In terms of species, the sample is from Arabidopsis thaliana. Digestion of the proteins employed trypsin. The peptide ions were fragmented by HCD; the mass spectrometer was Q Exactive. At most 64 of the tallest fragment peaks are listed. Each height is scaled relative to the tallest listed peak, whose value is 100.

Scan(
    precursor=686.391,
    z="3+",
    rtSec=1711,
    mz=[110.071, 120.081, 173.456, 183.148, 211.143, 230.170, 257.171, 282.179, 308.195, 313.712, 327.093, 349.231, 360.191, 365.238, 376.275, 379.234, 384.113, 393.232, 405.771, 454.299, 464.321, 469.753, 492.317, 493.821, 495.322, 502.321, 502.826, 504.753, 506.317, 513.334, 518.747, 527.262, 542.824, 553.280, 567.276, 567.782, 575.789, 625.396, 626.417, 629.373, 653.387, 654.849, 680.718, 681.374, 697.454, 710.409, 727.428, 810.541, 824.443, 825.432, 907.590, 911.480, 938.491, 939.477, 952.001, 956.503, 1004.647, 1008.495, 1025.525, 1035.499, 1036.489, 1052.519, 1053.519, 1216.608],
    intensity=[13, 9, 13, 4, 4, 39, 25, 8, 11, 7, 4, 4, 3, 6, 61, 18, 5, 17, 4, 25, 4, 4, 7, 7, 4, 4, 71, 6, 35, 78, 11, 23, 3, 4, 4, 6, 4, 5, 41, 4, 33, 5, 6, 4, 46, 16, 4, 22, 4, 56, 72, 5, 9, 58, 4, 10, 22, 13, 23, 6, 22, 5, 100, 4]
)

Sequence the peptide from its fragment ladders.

The precursor m/z of 686.391 at charge 3+ translates to a neutral mass of 2056.151 Da.

From the C-terminus, the y series, with water plus one proton (19.018) as its origin:
y1 376.275: +357.257 = K(+229.16)
y2 513.334: +137.059 = H
y3 626.417: +113.083 = L/I
y4 697.454: +71.037 = A
y5 810.541: +113.087 = L/I
y6 907.590: +97.049 = P
y7 1004.647: +97.057 = P
Step from the last y ion to MH+: 1052.51 = residues not identified by this step

We read the b series from the N-terminus, starting from a proton (1.007):
b1 393.232: +392.225 = Y with the terminal +229.16
b2 506.317: +113.085 = L/I
b3 653.387: +147.070 = F
b4 710.409: +57.022 = G
b5 825.432: +115.023 = D
b6 939.477: +114.045 = N
b7 1053.519: +114.042 = N

[TMT6plex]-YLFGDNNPPLALHK[TMT6plex] is the matched peptide, and its calculated mass is 2056.151 Da. The steps do not tell L from I, so the letters chosen there are not shown by the ladders.

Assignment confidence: 0.99
Marked peaks: 110.071 imm. H; 120.081 imm. F; 183.148 int(PL-CO); 211.143 int(PL); 230.170 tag ion; 257.171 y2^2+; 282.179 int(PLA); 308.195 int(PPL); 313.712 y3^2+; 349.231 y4^2+; 365.238 a1; 376.275 y1; 379.234 int(PPLA); 393.232 b1; 405.771 y5^2+; 454.299 y6^2+; 492.317 int(PPLAL); 495.322 y2-H2O; 502.826 y7^2+; 506.317 b2; 513.334 y2; 625.396 a3; 626.417 y3; 629.373 int(PPLALH); 653.387 b3; 680.718 precursor-NH3^3+; 697.454 y4; 710.409 b4; 810.541 y5; 825.432 b5; 907.590 y6; 911.480 a6; 939.477 b6; 1004.647 y7; 1025.525 a7; 1035.499 b7-H2O; 1036.489 b7-NH3; 1053.519 b7